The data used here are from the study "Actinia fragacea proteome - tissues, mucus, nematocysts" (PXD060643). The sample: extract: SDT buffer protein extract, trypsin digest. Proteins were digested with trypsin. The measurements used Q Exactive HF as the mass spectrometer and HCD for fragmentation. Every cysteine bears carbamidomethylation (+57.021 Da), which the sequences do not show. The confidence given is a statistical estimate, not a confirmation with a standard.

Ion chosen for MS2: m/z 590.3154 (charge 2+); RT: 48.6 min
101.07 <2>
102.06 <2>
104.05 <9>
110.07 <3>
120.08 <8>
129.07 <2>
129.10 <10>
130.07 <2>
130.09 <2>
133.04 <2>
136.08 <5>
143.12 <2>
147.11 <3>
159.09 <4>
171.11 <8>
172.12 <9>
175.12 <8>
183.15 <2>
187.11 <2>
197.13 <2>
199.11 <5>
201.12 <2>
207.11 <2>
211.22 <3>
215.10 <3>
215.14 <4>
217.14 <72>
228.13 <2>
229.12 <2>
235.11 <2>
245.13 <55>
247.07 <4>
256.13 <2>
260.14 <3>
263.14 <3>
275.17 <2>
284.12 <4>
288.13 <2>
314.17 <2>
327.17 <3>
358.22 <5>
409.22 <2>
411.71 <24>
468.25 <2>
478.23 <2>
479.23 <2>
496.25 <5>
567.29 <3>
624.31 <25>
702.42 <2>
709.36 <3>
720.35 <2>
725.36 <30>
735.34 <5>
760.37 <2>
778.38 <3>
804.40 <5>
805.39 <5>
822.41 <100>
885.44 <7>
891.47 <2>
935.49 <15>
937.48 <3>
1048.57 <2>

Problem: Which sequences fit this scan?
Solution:
1. MLLPTGASSFR | confident

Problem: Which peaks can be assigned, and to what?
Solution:
- 101.07: GA-CO internal
- 104.05: imm. M
- 120.08: imm. F
- 129.07: GA internal
- 171.11: PT-CO internal
- 175.12: y(1)
- 199.11: PT internal
- 207.11: SF-CO internal
- 217.14: a(2)
- 235.11: SF internal
- 245.13: b(2)
- 256.13: PTG internal
- 327.17: PTGA internal
- 358.22: b(3)
- 409.22: y(3)
- 411.71: y(8)^2+
- 468.25: y(9)^2+
- 496.25: y(4)
- 567.29: y(5)
- 624.31: y(6)
- 725.36: y(7)
- 804.40: y(8)-H2O
- 805.39: y(8)-NH3
- 822.41: y(8)
- 935.49: y(9)
- 1048.57: y(10)